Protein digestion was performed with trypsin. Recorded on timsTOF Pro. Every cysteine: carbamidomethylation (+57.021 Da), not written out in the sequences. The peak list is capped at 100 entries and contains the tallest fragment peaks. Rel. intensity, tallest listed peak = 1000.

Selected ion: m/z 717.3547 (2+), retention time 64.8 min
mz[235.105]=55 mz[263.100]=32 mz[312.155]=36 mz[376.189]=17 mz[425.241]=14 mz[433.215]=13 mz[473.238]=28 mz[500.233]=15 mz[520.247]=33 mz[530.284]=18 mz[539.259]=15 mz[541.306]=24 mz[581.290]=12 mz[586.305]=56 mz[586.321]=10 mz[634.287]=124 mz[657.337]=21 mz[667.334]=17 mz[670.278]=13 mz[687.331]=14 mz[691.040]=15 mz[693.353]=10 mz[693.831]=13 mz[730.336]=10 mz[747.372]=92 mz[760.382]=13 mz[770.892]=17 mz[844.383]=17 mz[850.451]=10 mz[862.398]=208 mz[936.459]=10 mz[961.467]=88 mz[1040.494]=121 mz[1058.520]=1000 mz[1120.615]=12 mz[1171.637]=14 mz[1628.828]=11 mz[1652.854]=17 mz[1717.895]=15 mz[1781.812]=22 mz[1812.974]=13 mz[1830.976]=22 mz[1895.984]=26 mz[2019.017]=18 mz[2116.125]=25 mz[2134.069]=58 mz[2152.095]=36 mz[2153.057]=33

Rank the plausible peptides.
DFLPVDINSSNGR 99%

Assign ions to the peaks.
433.215 (y(4)); 520.247 (y(5)); 634.287 (y(6)); 747.372 (y(7)); 862.398 (y(8)); 961.467 (y(9)); 1058.520 (y(10)); 586.305 (y(11)++); 263.100 (b(2)); 376.189 (b(3)); 473.238 (b(4)); 687.331 (b(6)); 844.383 (y(8)-H2O); 235.105 (a(2)); 312.155 (int. PVD); 425.241 (int. LPVD)

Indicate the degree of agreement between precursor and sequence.
Theoretical m/z = 717.3546, thus error = +0.1 ppm.

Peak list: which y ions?
y4, y5, y6, y7, y8, y9, y10 and y11.